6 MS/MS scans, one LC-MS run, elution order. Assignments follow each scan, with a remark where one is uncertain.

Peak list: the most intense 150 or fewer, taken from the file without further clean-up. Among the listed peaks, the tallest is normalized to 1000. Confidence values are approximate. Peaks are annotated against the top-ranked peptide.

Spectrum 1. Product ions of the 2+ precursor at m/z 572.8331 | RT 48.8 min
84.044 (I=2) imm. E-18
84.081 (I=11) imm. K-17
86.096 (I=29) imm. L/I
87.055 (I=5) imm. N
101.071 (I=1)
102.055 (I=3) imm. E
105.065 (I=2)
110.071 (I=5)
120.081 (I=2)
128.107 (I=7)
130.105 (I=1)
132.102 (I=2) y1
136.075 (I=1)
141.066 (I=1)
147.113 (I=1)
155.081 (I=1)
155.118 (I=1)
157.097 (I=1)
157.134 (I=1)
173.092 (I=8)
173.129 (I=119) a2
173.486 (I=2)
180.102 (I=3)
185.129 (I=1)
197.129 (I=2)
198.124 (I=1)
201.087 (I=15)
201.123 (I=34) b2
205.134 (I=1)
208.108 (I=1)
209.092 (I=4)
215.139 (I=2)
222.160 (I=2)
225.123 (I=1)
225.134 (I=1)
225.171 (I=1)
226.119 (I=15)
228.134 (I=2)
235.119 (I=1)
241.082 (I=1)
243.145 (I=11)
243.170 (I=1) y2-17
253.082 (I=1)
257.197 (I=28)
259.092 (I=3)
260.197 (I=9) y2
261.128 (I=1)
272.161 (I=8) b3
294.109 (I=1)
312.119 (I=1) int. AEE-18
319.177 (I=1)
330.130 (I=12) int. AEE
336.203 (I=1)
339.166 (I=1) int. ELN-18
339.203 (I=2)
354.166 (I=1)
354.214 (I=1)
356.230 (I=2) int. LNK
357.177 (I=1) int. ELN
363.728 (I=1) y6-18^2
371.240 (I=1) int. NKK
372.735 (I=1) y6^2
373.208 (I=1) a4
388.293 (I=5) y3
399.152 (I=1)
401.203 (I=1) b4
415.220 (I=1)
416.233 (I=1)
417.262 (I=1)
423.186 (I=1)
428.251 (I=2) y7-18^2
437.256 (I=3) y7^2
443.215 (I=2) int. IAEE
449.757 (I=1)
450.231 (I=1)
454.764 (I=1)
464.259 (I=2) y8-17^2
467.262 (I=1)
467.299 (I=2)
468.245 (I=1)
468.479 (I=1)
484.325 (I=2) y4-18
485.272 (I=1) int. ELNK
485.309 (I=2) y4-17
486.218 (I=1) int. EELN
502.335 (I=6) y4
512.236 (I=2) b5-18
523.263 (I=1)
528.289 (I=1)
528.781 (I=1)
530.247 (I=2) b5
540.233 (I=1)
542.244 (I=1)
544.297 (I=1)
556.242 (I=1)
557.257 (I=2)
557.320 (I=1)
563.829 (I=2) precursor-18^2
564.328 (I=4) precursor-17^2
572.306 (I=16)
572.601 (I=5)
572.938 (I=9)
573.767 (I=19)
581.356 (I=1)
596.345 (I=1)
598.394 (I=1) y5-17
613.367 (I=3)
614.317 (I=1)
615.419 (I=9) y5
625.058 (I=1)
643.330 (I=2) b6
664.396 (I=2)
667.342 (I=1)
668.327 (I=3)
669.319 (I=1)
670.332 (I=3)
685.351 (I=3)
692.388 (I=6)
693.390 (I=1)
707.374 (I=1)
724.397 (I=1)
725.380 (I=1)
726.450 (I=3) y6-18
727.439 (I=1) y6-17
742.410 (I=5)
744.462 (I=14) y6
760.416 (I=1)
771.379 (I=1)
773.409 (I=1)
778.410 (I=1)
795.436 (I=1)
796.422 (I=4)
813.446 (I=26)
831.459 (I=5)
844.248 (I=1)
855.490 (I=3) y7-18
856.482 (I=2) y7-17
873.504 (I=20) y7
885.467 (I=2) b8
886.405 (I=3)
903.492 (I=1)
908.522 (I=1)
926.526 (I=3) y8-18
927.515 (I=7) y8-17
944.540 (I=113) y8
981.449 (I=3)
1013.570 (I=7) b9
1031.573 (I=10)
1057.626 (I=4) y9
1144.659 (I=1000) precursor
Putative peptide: SIAEELNKKL
Match confidence: probable
Competing matches: LSASTPKAGVLT - outside chance
Error: +1.5 ppm
Likely co-fragmented peptide: IM(ox)DTPGHVNF/2 at m/z 573.77, with b2 261.128, y6 670.332, y7 771.379, y8 886.405, b9 981.449

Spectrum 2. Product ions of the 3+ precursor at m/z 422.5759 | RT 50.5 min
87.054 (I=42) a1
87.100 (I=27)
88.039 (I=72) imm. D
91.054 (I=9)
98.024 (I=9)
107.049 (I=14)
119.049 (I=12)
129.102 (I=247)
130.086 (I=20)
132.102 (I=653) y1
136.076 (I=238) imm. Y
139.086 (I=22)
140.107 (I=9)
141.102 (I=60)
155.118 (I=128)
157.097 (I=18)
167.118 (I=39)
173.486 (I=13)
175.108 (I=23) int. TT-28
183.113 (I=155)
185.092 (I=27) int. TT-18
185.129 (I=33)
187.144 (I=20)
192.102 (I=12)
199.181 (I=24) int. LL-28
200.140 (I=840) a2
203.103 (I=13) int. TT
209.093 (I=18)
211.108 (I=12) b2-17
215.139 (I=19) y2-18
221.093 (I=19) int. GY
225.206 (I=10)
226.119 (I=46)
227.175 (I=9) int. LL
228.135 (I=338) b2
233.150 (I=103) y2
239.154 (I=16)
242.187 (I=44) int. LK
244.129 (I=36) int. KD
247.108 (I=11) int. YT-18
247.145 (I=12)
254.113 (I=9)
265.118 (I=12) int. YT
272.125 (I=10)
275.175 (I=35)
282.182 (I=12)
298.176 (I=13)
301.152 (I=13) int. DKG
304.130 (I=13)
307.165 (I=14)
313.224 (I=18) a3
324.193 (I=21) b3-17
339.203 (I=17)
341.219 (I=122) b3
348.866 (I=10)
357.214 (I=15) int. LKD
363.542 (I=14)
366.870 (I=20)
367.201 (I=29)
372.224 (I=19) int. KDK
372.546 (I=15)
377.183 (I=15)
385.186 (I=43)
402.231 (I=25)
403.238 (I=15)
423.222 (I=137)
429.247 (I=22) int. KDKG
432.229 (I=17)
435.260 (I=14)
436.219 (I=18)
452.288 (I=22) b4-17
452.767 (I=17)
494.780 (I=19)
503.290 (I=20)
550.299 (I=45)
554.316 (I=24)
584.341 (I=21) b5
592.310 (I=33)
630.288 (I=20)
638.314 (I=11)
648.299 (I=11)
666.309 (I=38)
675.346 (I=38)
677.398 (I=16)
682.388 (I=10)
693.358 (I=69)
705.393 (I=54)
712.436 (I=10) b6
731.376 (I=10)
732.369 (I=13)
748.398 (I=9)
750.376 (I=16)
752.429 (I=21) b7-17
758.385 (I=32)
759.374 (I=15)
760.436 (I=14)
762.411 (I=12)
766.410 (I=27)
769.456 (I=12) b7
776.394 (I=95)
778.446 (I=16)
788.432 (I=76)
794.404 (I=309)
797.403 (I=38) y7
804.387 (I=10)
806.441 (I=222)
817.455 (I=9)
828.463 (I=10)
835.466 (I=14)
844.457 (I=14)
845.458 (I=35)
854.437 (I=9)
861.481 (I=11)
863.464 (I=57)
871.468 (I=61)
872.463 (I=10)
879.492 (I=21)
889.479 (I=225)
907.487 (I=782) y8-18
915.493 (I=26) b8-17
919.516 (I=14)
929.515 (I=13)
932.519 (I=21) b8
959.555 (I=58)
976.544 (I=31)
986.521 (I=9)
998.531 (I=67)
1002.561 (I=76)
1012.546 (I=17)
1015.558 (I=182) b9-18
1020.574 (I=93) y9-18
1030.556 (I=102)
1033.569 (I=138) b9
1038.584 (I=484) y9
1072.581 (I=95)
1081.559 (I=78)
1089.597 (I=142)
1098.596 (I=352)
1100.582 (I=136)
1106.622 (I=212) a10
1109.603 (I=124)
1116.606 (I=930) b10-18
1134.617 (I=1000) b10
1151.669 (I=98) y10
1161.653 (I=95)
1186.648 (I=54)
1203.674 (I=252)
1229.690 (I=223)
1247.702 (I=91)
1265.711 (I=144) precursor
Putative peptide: NLLKDKGYTTL
Match confidence: secure
Competing matches: none in contention
Error: +2.5 ppm

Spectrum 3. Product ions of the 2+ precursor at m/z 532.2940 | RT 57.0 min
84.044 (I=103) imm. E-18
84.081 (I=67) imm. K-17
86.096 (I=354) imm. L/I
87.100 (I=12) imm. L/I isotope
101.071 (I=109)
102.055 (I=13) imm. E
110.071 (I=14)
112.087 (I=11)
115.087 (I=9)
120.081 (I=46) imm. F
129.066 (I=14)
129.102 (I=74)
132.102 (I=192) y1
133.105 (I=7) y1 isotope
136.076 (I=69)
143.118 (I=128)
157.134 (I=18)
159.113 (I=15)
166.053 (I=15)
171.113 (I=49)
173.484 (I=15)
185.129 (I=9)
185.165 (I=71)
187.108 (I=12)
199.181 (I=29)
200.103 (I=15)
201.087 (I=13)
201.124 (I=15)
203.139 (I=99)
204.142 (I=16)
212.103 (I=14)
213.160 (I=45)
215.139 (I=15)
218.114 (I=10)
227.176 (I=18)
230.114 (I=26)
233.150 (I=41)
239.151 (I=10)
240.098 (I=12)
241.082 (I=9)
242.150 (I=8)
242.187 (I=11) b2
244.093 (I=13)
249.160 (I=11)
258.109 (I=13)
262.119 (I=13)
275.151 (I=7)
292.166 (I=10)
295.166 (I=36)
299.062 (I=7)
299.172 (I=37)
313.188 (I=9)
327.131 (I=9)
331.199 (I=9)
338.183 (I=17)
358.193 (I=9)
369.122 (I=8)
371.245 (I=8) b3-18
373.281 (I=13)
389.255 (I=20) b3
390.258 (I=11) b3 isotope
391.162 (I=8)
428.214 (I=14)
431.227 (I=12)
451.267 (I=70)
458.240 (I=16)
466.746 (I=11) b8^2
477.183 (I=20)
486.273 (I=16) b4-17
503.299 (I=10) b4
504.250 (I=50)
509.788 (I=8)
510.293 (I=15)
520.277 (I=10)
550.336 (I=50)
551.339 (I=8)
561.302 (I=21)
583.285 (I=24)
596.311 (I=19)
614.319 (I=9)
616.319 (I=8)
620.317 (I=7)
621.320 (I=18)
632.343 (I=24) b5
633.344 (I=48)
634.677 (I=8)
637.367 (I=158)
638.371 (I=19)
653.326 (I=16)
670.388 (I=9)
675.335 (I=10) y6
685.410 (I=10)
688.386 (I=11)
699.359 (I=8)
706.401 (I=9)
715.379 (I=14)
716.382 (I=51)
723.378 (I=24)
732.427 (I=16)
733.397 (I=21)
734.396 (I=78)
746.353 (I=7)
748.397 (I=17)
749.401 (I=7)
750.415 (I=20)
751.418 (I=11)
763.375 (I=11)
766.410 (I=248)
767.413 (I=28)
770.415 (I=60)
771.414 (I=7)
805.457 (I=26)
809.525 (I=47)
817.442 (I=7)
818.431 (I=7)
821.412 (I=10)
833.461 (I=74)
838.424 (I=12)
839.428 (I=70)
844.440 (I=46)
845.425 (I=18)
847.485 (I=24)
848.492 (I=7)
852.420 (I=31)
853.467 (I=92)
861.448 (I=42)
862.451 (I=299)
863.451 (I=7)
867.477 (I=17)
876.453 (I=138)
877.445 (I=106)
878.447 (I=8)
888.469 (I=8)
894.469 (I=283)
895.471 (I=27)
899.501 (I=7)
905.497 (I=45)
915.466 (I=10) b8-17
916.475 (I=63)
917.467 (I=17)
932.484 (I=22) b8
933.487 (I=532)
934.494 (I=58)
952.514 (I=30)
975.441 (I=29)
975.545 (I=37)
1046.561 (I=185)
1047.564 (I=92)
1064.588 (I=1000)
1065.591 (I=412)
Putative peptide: KIFNESVNI
Match confidence: outside chance
Competing matches: IGANASFSIAL - outside chance
Likely co-fragmented peptide: GLQESVRYI/2 at m/z 532.79, with b2 171.113, y2 295.166, b3 299.172, b4 428.214, y3 451.267, y4 550.336, b6 614.319, y5 637.367, y6 766.410, b7 770.415, y7 894.469, b8 933.487

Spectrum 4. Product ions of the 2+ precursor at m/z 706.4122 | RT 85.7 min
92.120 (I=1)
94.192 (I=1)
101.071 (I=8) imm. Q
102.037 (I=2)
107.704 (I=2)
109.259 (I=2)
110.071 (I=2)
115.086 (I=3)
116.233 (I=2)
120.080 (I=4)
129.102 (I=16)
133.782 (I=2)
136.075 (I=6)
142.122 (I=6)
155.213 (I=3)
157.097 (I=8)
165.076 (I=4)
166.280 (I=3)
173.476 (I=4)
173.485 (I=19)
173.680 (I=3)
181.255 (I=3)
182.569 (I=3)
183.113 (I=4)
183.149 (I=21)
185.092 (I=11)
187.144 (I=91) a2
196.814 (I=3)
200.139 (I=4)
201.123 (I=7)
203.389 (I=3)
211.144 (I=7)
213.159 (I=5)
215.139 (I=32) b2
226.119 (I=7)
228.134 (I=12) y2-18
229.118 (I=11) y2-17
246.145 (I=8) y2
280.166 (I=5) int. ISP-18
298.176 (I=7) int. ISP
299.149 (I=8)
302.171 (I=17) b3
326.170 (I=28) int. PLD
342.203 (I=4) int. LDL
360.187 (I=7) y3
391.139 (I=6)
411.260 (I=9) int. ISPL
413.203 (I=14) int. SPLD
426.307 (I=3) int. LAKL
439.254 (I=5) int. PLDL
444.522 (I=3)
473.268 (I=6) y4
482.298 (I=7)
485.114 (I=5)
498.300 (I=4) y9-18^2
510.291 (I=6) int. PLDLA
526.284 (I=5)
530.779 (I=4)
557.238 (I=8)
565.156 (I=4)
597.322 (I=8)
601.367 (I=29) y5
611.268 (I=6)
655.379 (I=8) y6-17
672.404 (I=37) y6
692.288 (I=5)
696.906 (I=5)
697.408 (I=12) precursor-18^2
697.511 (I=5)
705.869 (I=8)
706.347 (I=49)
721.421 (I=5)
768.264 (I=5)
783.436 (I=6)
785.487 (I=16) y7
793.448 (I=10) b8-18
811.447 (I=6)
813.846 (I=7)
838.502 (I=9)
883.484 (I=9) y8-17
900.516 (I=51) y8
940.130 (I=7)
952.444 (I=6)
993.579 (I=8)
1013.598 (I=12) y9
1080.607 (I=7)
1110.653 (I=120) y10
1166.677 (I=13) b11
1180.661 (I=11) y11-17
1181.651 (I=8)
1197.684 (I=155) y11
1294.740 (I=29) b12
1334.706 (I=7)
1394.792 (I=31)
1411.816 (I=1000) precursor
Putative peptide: TISPLDLAKLNQV
Match confidence: secure
Competing matches: none in contention
Error: +1.1 ppm

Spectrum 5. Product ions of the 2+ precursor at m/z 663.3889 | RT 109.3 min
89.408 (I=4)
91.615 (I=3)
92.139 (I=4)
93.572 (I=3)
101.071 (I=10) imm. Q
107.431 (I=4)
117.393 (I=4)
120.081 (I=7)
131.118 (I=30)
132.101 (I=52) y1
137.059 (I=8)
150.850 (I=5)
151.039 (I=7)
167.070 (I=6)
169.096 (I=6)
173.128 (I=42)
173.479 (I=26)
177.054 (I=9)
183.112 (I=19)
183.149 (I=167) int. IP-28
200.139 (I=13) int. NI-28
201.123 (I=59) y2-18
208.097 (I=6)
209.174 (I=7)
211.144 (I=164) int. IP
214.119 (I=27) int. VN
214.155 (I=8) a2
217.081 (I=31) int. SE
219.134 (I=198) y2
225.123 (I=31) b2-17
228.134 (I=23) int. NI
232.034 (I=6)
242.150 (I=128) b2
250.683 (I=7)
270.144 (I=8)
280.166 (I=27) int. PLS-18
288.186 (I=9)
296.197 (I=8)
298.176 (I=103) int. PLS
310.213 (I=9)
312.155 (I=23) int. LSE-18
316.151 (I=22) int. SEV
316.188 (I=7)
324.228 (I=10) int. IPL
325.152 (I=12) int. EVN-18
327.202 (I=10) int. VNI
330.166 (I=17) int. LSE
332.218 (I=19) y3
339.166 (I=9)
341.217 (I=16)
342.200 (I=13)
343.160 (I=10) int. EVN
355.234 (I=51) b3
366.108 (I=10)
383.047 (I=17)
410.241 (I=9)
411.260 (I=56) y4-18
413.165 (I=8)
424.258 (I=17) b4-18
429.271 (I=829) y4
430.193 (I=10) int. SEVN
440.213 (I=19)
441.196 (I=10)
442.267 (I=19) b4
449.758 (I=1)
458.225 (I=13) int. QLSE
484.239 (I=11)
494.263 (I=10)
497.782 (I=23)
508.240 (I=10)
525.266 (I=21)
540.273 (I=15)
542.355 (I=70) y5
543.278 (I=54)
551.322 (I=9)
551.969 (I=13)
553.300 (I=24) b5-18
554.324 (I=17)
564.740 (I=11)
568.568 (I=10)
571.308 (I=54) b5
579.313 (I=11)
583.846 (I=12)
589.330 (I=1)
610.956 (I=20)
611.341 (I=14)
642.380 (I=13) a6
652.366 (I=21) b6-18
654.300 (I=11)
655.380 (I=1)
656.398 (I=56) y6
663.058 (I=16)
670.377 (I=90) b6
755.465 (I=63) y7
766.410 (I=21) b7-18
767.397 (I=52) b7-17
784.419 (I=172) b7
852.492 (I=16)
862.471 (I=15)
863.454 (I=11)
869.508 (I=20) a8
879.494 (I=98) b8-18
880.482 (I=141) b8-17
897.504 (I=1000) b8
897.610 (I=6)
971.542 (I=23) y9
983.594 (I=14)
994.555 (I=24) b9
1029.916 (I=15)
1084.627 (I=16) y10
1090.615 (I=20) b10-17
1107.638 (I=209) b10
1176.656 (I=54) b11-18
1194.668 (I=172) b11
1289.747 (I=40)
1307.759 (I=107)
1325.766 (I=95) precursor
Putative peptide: LQLSEVNIPLSL
Match confidence: secure
Competing matches: none in contention
Error: +2.3 ppm

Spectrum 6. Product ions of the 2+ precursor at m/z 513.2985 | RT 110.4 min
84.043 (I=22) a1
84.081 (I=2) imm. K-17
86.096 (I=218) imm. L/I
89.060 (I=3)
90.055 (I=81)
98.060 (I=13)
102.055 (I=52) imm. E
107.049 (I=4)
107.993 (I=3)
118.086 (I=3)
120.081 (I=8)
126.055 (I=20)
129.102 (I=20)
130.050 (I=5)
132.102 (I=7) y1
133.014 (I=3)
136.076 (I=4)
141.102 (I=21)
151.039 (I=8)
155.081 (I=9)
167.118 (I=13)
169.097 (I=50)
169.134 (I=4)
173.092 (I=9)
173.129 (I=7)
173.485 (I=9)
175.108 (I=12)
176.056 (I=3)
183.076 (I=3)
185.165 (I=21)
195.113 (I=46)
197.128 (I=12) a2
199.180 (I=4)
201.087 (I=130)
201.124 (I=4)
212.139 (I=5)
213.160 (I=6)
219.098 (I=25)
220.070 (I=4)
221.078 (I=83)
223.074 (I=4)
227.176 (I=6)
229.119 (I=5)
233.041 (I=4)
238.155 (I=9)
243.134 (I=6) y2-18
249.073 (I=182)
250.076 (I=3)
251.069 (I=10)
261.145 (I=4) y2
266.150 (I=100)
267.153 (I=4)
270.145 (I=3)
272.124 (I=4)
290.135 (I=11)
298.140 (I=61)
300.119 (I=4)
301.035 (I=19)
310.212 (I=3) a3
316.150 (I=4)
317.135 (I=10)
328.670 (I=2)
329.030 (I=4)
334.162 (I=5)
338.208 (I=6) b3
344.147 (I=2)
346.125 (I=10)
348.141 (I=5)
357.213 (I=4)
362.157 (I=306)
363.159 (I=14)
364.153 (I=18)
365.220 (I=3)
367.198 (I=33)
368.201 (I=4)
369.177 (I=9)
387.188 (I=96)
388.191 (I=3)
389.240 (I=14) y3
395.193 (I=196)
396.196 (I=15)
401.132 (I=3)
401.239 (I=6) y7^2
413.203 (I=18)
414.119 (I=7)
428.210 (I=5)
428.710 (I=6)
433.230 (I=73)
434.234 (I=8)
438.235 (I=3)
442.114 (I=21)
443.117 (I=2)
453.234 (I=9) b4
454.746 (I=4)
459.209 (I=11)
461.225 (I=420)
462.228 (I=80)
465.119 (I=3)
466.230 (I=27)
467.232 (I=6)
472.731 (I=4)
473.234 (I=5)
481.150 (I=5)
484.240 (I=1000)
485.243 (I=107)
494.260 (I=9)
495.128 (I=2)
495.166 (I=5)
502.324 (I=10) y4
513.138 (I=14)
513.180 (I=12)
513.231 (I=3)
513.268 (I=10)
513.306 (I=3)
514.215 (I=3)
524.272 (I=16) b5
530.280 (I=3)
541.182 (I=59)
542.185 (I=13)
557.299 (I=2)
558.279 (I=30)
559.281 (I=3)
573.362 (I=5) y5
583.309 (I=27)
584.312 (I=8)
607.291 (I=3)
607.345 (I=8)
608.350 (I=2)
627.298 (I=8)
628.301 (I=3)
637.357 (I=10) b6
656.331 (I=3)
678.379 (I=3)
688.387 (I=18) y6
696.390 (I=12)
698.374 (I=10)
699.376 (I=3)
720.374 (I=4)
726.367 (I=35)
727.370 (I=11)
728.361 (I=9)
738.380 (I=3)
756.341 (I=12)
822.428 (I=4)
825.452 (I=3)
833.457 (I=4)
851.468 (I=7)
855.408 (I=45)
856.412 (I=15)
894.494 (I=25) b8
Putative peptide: (pyro)-QLIDALKEL
Match confidence: uncertain
Competing matches: TDPPLLKEL - outside chance

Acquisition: Sample source (organism): Homo sapiens. Sample conditions: run type: fraction series; strain: SK-N-MC expressing HLA-A*02:01; material: cells; health: Ewing sarcoma; treatment: untreated; extract: HLA class I peptides (bb7.2 immunoprecipitation); fraction: 10. The peptides under study were measured in the absence of a protease digestion step. The spectra were recorded on Orbitrap Fusion.